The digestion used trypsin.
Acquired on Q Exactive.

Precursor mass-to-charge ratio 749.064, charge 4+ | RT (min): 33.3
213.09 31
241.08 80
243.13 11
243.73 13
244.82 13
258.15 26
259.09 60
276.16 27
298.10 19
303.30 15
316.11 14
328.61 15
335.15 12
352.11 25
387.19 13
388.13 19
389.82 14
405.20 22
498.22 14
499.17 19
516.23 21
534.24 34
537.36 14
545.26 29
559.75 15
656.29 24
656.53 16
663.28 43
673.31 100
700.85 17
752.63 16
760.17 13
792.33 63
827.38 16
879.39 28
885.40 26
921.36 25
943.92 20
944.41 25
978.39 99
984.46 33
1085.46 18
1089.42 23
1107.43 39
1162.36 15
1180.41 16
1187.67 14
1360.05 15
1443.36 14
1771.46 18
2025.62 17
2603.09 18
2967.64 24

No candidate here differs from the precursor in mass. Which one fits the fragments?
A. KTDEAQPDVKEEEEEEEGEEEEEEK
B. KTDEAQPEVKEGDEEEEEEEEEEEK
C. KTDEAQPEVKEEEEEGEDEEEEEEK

Candidate A: KTDEAQPDVKEEEEEEEGEEEEEEK.

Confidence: 0.99
Annotation:
673.31  b6
978.39  y8
241.08  int. EE-H2O
792.33  y6
259.09  int. EE
663.28  y5
1107.43  y9
534.24  y4
984.46  b9
213.09  int. PD
545.26  b5
879.39  b15++
276.16  y2
258.15  y2-H2O
885.40  b8
921.36  y7
656.29  b6-NH3
1089.42  y9-H2O
405.20  y3
516.23  y4-H2O
943.92  b16++
388.13  int. EEE
298.10  int. DEA-H2O
316.11  int. DEA
387.19  y3-H2O